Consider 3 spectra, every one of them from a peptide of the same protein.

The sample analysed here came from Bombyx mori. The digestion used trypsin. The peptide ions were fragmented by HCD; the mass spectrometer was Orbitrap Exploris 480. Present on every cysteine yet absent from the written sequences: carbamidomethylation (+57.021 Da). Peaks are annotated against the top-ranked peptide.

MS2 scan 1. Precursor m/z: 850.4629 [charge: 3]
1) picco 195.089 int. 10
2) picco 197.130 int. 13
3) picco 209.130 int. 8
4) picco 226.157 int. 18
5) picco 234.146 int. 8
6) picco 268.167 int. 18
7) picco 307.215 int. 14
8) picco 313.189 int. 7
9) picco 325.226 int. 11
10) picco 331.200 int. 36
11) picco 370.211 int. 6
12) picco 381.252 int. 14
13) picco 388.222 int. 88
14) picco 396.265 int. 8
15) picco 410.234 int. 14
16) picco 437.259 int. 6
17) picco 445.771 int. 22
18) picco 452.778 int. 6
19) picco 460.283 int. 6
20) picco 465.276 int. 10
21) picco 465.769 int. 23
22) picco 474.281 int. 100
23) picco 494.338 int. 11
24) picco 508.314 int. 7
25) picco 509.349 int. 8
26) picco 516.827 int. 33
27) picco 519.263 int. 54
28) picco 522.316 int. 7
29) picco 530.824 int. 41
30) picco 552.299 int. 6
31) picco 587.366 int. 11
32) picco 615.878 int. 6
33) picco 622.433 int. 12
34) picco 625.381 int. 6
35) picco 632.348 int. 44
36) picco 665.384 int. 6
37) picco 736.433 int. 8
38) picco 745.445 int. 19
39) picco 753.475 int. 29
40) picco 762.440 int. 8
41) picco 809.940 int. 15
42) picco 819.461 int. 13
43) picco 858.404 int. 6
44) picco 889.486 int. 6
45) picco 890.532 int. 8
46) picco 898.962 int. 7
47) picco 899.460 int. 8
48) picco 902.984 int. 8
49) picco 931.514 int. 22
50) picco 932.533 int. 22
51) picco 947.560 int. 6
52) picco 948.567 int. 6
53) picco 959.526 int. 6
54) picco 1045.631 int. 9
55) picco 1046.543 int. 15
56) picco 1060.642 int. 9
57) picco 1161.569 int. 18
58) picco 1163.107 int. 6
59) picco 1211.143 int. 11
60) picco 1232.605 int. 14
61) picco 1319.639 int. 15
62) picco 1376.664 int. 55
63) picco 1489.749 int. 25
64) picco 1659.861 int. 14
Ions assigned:
y2 234.146
y3 331.200
y4 388.222
y5 519.263
y6 632.348
y8 931.514
y9 1046.543
y10 1161.569
y11 1232.605
y12 1319.639
y13 1376.664
y14 1489.749
y16 1659.861
y17++ 898.962
y23++ 1211.143
b2 226.157
b3 325.226
b4 396.265
b5 509.349
b6 622.433
b7 753.475
b8 890.532
b8++ 445.771
b9 947.560
b9++ 474.281
b10 1060.642
b10++ 530.824
b11++ 587.366
b12++ 615.878
b16++ 809.940
b17++ 902.984
b18++ 959.526
y3-H2O 313.189
y4-H2O 370.211
b2-NH3 209.130
b3-H2O 307.215
b8-NH3++ 437.259
b9-H2O++ 465.276
b9-NH3++ 465.769
b10-NH3++ 522.316
int(HG) 195.089
int(PV) 197.130
int(PVA) 268.167
int(PVAL) 381.252
int(PVALL) 494.338
int(PVALLM) 625.381
y17++ 13C 899.460
b9 13C 948.567
Candidate: KPVALLMHGLLGSADDWLLMGPSK - high

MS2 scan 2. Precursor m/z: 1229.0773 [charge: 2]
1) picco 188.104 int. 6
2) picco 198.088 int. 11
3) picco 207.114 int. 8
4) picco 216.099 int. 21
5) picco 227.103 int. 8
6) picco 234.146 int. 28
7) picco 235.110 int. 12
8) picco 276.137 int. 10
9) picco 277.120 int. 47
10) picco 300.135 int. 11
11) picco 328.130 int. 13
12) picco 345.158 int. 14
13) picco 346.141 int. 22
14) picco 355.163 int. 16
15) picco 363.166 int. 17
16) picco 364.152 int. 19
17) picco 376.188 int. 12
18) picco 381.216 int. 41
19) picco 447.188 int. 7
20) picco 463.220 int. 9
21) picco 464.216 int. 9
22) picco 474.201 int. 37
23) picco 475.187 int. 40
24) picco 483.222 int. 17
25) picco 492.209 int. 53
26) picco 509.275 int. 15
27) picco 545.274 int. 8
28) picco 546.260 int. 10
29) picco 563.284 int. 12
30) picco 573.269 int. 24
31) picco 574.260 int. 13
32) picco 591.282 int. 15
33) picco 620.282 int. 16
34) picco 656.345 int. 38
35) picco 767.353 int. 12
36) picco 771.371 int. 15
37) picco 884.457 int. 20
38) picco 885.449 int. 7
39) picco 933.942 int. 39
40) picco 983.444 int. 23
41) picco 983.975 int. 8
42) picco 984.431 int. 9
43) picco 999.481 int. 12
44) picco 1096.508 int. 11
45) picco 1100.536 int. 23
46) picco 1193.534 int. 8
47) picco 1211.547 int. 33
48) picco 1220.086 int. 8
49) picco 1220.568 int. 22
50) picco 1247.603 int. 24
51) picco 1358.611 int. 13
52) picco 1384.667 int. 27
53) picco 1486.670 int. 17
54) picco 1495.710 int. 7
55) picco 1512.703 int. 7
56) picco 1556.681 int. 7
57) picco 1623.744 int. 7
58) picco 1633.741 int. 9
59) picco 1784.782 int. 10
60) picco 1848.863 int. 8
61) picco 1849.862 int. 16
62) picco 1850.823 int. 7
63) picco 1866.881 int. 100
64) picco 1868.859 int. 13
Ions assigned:
y2 234.146
y3 381.216
y4 509.275
y5 656.345
y6 771.371
y7 884.457
y8 999.481
y9 1100.536
y10 1247.603
y11 1384.667
y15 1866.881
y15++ 933.942
b2 216.099
b3 363.166
b4 492.209
b5 591.282
y12-NH3 1495.710
y13-NH3 1623.744
y15-H2O 1848.863
y15-NH3 1849.862
b2-H2O 198.088
b3-H2O 345.158
b3-NH3 346.141
b4-H2O 474.201
b4-NH3 475.187
b5-H2O 573.269
b5-NH3 574.260
b10-NH3 1193.534
b13-NH3 1556.681
b15-NH3 1784.782
a2 188.104
a4 464.216
a5 563.284
precursor-H2O++ 1220.086
precursor-NH3++ 1220.568
int(SF-CO) 207.114
int(PE) 227.103
int(SF) 235.110
int(FQ) 276.137
int(FE) 277.120
int(PEQ) 355.163
int(SFE) 364.152
int(FEV) 376.188
int(SFEV) 463.220
int(PEQQ) 483.222
int(PEQQH) 620.282
int(PEQQHF) 767.353
Candidate: QSFEVPEQQHFTDLDFQFSK - high

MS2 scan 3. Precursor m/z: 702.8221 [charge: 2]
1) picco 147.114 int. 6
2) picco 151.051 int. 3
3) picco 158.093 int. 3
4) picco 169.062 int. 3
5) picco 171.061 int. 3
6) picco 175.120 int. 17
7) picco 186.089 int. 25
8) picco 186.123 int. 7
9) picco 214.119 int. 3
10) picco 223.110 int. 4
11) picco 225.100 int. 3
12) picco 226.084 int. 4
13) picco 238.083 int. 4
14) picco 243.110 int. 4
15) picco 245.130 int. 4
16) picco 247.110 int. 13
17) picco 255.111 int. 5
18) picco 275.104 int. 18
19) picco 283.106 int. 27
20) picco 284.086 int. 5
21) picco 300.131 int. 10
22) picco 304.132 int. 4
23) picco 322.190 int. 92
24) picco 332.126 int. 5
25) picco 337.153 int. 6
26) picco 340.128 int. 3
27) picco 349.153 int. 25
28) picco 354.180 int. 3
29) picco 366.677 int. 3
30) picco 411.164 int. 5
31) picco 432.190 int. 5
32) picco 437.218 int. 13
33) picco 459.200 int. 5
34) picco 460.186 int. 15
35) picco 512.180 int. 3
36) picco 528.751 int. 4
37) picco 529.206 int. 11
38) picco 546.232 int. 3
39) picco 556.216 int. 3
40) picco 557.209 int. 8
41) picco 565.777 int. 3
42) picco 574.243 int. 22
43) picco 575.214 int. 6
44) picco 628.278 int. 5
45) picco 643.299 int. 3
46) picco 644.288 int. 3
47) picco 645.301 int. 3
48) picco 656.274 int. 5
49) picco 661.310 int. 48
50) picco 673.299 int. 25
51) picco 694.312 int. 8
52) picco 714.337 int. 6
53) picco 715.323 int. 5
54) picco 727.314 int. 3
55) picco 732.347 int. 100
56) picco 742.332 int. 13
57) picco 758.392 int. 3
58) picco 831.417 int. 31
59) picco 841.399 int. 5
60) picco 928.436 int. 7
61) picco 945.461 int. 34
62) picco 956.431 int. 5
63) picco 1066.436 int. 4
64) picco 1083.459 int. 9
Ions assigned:
y1 175.120
y2 322.190
y3 437.218
y5 661.310
y6 732.347
y6++ 366.677
y7 831.417
y8 945.461
y10++ 565.777
b2 275.104
b3 332.126
b4 460.186
b6 673.299
b10 1083.459
y1-NH3 158.093
y5-H2O 643.299
y5-NH3 644.288
y6-H2O 714.337
y6-NH3 715.323
y8-NH3 928.436
y9-NH3++ 528.751
b5-H2O 556.216
b5-NH3 557.209
b6-NH3 656.274
b7-NH3 727.314
b10-NH3 1066.436
a2 247.110
a3 304.132
a4 432.190
a6 645.301
precursor-NH3++ 694.312
int(GQ) 186.089
int(NV-CO) 186.123
int(NV) 214.119
int(SH) 225.100
int(QN) 243.110
int(GQN) 300.131
int(SHD) 340.128
int(YGQ) 349.153
int(ASHD) 411.164
Candidate: (pyro)-QYGQNVASHDFR - high

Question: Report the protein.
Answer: Egg-specific protein (693022, Q17219).

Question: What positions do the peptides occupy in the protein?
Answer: KPVALLMHGLLGSADDWLLMGPSK (233-256), QYGQNVASHDFR (453-464), QSFEVPEQQHFTDLDFQFSK (522-541).

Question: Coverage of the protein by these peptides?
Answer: They cover 10% of the protein, 56 of its 559 residues.